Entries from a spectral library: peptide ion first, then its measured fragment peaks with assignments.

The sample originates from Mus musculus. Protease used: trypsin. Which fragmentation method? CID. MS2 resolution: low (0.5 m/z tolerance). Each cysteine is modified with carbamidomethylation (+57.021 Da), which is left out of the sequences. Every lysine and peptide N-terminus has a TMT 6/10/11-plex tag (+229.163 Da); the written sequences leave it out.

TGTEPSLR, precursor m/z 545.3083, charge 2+
175.11	7	y1
229.33	6	?
230.30	6	?
329.32	8	?
331.33	7	?
357.27	27	y3-H2O
358.16	3	?
359.86	4	?
376.33	3	?
386.30	2	?
388.22	2	b2
412.32	2	?
414.28	10	?
432.34	12	?
455.27	8	y4-NH3
472.33	100	y4
473.35	9	y4 M+1
489.25	6	b3
492.83	5	?
495.44	5	?
496.49	4	?
499.35	2	?
500.22	2	?
503.43	3	?
505.09	3	?
509.79	5	?
510.53	7	?
511.95	3	?
514.33	5	?
515.27	3	?
519.05	14	?
521.37	4	?
523.82	72	?
524.98	5	?
527.33	18	?
528.38	10	?
530.54	9	?
534.10	4	?
536.45	61	parent-H2O 2+
539.30	13	?
574.23	4	?
588.13	2	?
590.29	9	a4
600.33	5	b4-H2O
617.18	5	?
618.29	94	b4
619.27	9	b4 M+1
702.38	2	y6
730.43	5	?
740.25	3	?
759.35	10	y7
760.41	2	y7 M+1
784.28	5	b6-H2O
802.34	12	b6
842.20	2	?
860.41	7	?
887.35	4	?
897.33	4	?
915.35	16	b7
931.50	8	?
932.44	13	?
933.37	6	?
934.36	9	?
935.54	9	?
Conf.: firm

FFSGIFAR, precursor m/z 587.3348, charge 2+
175.06	3	y1
230.12	8	?
304.07	3	?
305.06	5	?
306.05	2	?
343.18	4	?
349.18	3	a1
376.11	9	y3-NH3
377.17	10	b1
386.74	2	?
418.05	2	?
443.37	4	?
455.16	7	?
456.14	19	?
457.18	3	?
482.15	2	?
516.17	6	?
524.12	6	b2
525.35	5	?
536.86	4	?
537.77	2	?
541.95	2	?
544.16	100	?
551.88	2	?
557.08	2	?
559.00	8	?
561.06	3	?
562.33	2	?
563.07	3	y5
565.84	37	?
569.30	19	?
572.28	4	?
573.22	2	?
578.24	23	parent-H2O 2+
579.89	2	?
580.94	2	?
596.10	2	?
611.12	3	b3
622.94	2	?
650.34	5	?
661.34	2	?
668.06	7	b4
671.05	3	?
671.81	7	?
692.36	3	?
695.89	2	?
728.21	28	?
737.06	3	?
753.17	3	?
762.61	2	?
781.19	19	b5
782.19	2	b5 M+1
797.16	15	y7
798.30	3	y7 M+1
874.19	2	?
928.38	14	b6
944.27	9	?
999.29	12	b7
1000.27	3	b7 M+1
1015.33	7	?
1016.31	13	?
1017.26	4	?
1018.24	9	?
1019.28	8	?
Conf.: firm